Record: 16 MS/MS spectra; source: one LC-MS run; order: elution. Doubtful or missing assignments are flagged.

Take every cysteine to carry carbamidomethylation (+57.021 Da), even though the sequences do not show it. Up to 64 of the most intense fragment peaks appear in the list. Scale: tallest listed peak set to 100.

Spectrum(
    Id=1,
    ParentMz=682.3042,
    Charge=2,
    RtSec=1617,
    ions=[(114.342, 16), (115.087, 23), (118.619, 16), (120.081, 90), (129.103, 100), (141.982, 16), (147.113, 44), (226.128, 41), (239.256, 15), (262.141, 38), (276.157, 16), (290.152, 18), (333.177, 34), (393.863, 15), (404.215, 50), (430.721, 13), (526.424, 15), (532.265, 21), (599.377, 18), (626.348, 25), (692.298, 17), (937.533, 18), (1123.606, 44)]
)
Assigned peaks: -
Ranked matches: no reliable match
Neutral mass: 1362.594 Da

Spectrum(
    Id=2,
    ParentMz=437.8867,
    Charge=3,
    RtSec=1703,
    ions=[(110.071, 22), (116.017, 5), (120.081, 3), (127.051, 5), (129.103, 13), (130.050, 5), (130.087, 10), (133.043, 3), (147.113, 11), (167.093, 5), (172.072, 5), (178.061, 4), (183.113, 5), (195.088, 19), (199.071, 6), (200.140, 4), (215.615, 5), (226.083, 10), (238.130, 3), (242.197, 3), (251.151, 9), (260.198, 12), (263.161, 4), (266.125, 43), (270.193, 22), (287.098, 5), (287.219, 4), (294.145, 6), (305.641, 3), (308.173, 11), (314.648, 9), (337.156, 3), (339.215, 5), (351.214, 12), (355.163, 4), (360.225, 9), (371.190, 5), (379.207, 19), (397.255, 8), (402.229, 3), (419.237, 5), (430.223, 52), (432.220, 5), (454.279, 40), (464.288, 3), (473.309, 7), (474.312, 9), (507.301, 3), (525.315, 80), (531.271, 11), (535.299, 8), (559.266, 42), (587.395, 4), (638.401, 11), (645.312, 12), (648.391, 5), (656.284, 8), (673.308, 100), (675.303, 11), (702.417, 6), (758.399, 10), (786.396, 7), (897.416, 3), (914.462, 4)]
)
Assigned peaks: -
Ranked matches: unidentified
Neutral mass: 1310.638 Da
Seems to contain ions of: RLCENIAGHLK/3 at m/z 437.57, with y(1) 147.113, y(2) 260.198, b(2) 270.193, y(3) 397.255, b(3) 430.223, y(4) 454.279, y(5) 525.315, b(4) 559.266, y(6) 638.401, b(5) 673.308, b(6) 786.396

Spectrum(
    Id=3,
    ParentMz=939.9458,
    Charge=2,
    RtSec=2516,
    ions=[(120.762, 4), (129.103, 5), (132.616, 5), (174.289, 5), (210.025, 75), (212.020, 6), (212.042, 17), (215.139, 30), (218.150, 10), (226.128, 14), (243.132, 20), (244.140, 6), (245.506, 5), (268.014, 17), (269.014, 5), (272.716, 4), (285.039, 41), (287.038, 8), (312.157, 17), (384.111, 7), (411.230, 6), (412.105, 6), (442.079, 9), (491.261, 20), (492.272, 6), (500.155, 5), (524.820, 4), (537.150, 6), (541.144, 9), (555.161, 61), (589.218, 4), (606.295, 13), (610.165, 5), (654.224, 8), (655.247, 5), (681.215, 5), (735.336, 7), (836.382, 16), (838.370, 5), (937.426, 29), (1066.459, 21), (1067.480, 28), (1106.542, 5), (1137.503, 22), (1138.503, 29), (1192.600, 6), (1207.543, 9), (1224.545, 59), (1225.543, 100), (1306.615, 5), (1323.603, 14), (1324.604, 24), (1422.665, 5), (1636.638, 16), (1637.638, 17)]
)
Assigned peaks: -
Ranked matches: unknown
Neutral mass: 1877.877 Da

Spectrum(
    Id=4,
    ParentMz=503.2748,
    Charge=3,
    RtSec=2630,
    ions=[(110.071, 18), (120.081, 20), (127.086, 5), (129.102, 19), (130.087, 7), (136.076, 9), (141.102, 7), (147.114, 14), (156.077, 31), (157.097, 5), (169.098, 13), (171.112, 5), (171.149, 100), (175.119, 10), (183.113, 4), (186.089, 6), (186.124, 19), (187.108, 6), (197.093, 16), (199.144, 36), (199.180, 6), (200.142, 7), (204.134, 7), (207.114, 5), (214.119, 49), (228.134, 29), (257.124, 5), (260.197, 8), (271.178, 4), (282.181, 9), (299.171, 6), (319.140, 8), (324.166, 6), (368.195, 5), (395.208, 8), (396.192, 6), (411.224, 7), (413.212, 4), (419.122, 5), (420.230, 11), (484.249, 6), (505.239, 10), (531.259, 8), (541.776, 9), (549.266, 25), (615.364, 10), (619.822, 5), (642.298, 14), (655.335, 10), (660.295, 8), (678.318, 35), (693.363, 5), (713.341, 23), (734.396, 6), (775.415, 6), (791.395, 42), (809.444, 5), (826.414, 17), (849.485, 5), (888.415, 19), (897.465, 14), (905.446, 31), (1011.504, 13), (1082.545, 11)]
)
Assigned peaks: -
Ranked matches: unidentified
Neutral mass: 1506.803 Da

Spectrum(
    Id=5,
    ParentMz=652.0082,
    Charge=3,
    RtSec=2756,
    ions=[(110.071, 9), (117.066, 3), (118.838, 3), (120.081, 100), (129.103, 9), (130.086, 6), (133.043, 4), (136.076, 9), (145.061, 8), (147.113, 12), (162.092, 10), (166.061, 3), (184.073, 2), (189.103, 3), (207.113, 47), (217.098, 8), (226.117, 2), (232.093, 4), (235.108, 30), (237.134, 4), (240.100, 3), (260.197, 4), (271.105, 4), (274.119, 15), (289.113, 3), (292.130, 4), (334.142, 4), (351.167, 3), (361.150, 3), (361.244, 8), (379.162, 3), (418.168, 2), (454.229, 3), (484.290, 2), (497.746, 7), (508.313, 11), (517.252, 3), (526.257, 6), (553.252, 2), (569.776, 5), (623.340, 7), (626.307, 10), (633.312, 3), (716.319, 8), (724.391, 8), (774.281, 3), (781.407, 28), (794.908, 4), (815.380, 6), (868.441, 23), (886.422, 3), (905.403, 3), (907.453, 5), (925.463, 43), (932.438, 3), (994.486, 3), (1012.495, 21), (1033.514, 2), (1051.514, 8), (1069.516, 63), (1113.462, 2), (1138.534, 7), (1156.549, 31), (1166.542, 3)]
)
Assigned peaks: -
Ranked matches: no reliable match
Neutral mass: 1953.003 Da

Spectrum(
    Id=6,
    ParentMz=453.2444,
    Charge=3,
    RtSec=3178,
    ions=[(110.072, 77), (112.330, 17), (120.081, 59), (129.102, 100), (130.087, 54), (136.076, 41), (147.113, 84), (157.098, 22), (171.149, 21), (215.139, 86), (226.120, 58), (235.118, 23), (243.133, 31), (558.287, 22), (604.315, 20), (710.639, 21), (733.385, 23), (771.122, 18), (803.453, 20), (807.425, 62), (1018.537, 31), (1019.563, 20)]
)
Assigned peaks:
  147.113 y(1) +K
  604.315 y(4) +YFF
  803.453 y(6) +AK
  1018.537 y(8) +SQ
  243.133 b(2) +IE
  129.102 y(1)-H2O
  130.087 y(1)-NH3
  215.139 a(2)
  120.081 imm(F)
  136.076 imm(Y)
Ranked matches: {"IEPSQAKYFFK": "95%"}
Modifications: none; Protein: Mannan-binding lectin serine protease 1 (MASP1, P48740); Organism: Homo sapiens; Neutral mass: 1356.711 Da

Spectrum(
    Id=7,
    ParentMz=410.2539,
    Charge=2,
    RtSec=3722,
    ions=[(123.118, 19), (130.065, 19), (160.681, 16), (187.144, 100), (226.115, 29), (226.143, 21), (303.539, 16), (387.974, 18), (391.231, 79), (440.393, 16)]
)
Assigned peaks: -
Ranked matches: no confident match
Neutral mass: 818.493 Da

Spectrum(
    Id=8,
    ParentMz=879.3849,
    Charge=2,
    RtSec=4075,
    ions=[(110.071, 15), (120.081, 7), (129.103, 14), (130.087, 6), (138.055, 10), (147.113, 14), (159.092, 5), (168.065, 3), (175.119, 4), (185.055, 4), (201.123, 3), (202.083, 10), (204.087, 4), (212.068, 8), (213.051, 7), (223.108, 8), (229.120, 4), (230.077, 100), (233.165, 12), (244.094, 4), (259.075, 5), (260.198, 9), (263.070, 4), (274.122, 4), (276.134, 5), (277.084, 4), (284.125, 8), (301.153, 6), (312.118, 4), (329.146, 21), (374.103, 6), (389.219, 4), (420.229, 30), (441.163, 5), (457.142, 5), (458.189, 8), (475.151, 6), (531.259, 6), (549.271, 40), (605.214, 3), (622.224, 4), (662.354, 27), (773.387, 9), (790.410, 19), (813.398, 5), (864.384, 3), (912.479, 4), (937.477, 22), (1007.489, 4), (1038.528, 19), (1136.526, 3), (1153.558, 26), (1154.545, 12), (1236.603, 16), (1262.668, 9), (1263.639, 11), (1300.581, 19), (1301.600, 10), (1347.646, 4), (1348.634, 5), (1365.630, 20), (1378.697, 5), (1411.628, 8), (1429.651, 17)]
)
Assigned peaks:
  147.113 y(1) +K
  260.198 y(2) +L
  420.229 y(3) +C
  549.271 y(4) +E
  662.354 y(5) +I
  790.410 y(6) +Q
  937.477 y(7) +F
  1038.528 y(8) +T
  1153.558 y(9) +D
  1300.581 y(10) +M[Oxidation]
  1429.651 y(11) +E
  230.077 b(2) +DN
  329.146 b(3) +V
  458.189 b(4) +E
  129.103 y(1)-H2O
  130.087 y(1)-NH3
  531.259 y(4)-H2O
  773.387 y(6)-NH3
  1136.526 y(9)-NH3
  1365.630 y(11)-CH4SO
  1411.628 y(11)-H2O
  212.068 b(2)-H2O
  213.051 b(2)-NH3
  312.118 b(3)-NH3
  441.163 b(4)-NH3
  202.083 a(2)
  301.153 a(3)
  201.123 int VE-CO
  229.120 int VE
  259.075 int EM[Oxidation]-H2O
  263.070 int M[Oxidation]D
  274.122 int CL
  276.134 int FQ
  277.084 int EM[Oxidation]
  389.219 int FQI
  120.081 imm(F)
Ranked matches: {"DNVEM[Oxidation]DTFQIECLK": "90%"}
Modifications: oxidation on M5; Protein: Mannan-binding lectin serine protease 1 (MASP1, P48740); Organism: Homo sapiens; Neutral mass: 1756.755 Da

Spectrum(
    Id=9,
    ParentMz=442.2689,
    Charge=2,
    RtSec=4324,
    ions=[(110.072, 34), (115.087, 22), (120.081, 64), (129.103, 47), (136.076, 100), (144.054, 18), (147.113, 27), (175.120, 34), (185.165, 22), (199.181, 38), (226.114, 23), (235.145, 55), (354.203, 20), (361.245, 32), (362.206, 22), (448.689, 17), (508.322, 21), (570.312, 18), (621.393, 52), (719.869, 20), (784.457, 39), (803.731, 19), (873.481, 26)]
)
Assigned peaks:
  147.113 y(1) +K
  361.245 y(3) +TI
  508.322 y(4) +F
  621.393 y(5) +L
  784.457 y(6) +Y
  129.103 y(1)-H2O
  235.145 a(2)
  362.206 int LFT
  120.081 imm(F)
  136.076 imm(Y)
Ranked matches: {"VYLFTIK": "90%"}
Modifications: none; Protein: Integrin alpha-2 (ITGA2, P17301); Organism: Homo sapiens; Neutral mass: 882.523 Da

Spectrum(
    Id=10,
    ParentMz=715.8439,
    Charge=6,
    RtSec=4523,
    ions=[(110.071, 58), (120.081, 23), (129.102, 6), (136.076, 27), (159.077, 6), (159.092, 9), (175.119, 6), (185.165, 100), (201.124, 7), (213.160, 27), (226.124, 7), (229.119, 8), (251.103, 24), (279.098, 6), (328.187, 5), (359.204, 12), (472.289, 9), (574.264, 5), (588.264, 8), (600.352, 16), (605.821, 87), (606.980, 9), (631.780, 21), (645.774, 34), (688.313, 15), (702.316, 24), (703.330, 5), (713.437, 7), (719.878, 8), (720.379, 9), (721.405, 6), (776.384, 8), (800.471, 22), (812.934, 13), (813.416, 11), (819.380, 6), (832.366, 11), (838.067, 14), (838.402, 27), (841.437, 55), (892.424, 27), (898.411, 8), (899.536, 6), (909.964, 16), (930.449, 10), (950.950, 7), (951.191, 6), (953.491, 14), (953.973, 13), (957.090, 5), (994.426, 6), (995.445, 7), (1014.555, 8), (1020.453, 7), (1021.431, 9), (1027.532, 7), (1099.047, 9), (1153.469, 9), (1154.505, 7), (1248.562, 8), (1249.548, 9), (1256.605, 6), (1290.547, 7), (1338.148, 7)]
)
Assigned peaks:
  175.119 y(1) +R
  721.405 y(6)
  605.821 y(10)++
  719.878 y(12)++ +ID
  812.934 y(14)++ +SV
  841.437 y(15)++ +G
  909.964 y(16)++ +H
  606.980 y(16)+++
  953.491 y(17)++ +S
  1099.047 y(20)++ +GSF
  1256.605 y(23)++ +GEE
  838.067 y(23)+++
  1338.148 y(24)++ +Y
  892.424 y(24)+++
  213.160 b(2) +VL
  328.187 b(3) +D
  588.264 b(5)-H2O
  185.165 a(2)
  159.077 int TG
  201.124 int LD-CO
  229.119 int LD
  251.103 int DY-CO
  279.098 int DY
  110.071 imm(H)
  120.081 imm(F)
  136.076 imm(Y)
  720.379 y(12)++ isotope
  838.402 y(23)+++ isotope
Ranked matches: {"VLDYDTSHIYTGHIYGEEGSFSHGSVIDGRFEGFIQTR": "90%"}
Modifications: none; Protein: Disintegrin and metalloproteinase domain-containing protein 10 (ADAM10, O14672); Organism: Homo sapiens; Neutral mass: 4289.020 Da

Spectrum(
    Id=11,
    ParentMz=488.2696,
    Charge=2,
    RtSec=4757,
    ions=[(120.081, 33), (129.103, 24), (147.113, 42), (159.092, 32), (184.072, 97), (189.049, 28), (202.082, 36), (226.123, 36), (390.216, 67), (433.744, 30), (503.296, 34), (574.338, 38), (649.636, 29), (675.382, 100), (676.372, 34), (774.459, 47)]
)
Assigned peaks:
  147.113 y(1) +K
  574.338 y(4) +LQW
  675.382 y(5) +T
  774.459 y(6) +V
  202.082 b(2) +NS
  129.103 y(1)-H2O
  184.072 b(2)-H2O
  159.092 imm(W)
Ranked matches: {"NSVTLQWK": "90%"}
Modifications: none; Protein: Titin (TTN, Q8WZ42); Organism: Homo sapiens; Neutral mass: 974.525 Da

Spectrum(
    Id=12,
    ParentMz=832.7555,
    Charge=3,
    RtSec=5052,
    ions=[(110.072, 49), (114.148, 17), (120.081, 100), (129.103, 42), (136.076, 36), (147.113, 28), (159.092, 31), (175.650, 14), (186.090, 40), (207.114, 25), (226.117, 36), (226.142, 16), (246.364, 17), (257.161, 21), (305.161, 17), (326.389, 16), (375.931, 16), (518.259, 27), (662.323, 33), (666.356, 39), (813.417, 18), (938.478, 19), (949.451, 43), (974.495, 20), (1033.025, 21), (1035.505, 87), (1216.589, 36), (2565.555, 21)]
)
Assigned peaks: -
Ranked matches: unassigned
Neutral mass: 2495.245 Da

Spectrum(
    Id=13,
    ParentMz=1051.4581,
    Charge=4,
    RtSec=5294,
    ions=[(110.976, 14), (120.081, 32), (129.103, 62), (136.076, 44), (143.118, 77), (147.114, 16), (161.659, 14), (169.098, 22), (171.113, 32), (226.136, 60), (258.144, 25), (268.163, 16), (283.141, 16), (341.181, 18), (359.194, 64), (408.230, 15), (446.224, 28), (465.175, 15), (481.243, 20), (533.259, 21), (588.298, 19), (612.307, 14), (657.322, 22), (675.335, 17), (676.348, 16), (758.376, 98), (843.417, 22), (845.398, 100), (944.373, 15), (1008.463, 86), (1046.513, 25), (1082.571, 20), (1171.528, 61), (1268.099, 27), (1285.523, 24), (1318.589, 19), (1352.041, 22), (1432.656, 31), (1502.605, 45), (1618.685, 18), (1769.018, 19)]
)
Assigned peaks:
  147.114 y(1) +K
  533.259 y(5)
  758.376 y(7) +PQ
  845.398 y(8) +S
  1008.463 y(9) +Y
  1171.528 y(10) +Y
  1318.589 y(11) +F
  1432.656 y(12) +N
  1618.685 y(13) +W
  1285.523 y(21)++
  1502.605 y(25)++
  171.113 b(2) +GI
  258.144 b(3) +S
  359.194 b(4) +T
  446.224 b(5) +S
  588.298 b(7) +AA
  675.335 b(8) +S
  843.417 b(10) +PA
  129.103 y(1)-H2O
  341.181 b(4)-H2O
  657.322 b(8)-H2O
  143.118 a(2)
  169.098 int PA
  268.163 int PAV
  120.081 imm(F)
  136.076 imm(Y)
Ranked matches: {"GISTSAASPAVGTVGMDMDEDDDFSKWNFYYSPQSSPDK": "90%"}
Modifications: none; Protein: Apolipoprotein B-100 (APOB, P04114); Organism: Homo sapiens; Neutral mass: 4201.803 Da

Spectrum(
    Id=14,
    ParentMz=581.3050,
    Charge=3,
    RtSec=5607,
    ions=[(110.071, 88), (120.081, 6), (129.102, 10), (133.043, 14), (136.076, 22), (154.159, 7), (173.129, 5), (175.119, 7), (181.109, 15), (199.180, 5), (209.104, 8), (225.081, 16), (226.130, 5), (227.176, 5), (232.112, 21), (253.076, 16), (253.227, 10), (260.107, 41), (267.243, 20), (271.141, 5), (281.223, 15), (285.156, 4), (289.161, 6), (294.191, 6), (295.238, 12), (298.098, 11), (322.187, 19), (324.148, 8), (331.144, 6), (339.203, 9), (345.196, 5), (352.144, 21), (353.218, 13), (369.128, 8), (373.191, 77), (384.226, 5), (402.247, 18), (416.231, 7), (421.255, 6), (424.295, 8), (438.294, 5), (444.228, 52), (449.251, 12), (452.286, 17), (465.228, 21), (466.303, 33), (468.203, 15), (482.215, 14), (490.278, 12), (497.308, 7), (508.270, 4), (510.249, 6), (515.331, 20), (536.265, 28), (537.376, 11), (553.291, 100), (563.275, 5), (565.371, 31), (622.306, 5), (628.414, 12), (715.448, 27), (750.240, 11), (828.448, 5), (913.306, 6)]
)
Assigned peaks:
  175.119 y(1) +R
  322.187 y(2) +F
  508.270 y(3) +W
  622.306 y(4) +N
  510.249 y(8)-NH3++
  120.081 imm(F)
  136.076 imm(Y)
Ranked matches: {"FKPGYLEATLNWFR": "40%"}
Neutral mass: 1740.893 Da

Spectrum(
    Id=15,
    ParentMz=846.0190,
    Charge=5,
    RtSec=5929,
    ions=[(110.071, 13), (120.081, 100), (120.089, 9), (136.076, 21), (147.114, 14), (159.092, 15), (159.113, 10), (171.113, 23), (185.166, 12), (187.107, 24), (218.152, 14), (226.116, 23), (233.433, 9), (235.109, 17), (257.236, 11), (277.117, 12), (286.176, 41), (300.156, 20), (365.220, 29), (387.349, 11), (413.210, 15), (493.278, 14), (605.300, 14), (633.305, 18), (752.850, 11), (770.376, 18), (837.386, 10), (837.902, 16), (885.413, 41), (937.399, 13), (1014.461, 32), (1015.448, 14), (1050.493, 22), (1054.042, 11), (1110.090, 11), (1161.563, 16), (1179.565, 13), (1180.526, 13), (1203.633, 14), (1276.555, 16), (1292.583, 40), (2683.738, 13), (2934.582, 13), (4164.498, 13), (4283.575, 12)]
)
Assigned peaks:
  147.114 y(1) +K
  218.152 y(2) +A
  365.220 y(3) +F
  493.278 y(4) +Q
  885.413 y(7) +DNY
  1014.461 y(8) +E
  1276.555 y(10) +DF
  171.113 b(2) +LG
  300.156 b(3) +E
  633.305 b(5) +FW
  1015.448 b(9)-NH3
  277.117 int EF
  286.176 int ALT
  110.071 imm(H)
  120.081 imm(F)
  136.076 imm(Y)
  159.092 imm(W)
Ranked matches: {"LGEFWLGNDNIHALTAQGTSELRVDLVDFEDNYQFAK": "90%"}
Modifications: none; Protein: Ficolin-2 (FCN2, Q15485); Organism: Homo sapiens; Neutral mass: 4225.059 Da

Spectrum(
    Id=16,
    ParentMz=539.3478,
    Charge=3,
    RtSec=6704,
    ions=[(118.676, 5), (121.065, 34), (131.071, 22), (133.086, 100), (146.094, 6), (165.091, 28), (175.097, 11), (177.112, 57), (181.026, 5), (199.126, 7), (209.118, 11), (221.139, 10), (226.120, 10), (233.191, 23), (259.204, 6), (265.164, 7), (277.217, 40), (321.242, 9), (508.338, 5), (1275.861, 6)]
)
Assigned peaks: -
Ranked matches: unassigned
Neutral mass: 1615.022 Da

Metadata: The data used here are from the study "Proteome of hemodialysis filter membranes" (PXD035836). The sample comes from Homo sapiens. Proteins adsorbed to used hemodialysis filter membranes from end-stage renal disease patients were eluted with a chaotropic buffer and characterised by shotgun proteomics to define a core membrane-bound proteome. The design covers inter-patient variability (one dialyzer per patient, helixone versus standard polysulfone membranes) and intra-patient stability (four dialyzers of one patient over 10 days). The sample: material: hemodialysis membrane eluate; clinical group: end stage renal disease; treatment: hemodialysis; extract: chaotropic buffer elution; time: day 5; method: Orbitrap Exploris 480 with FAIMS. For digestion, trypsin was used. Ions fragmented via HCD.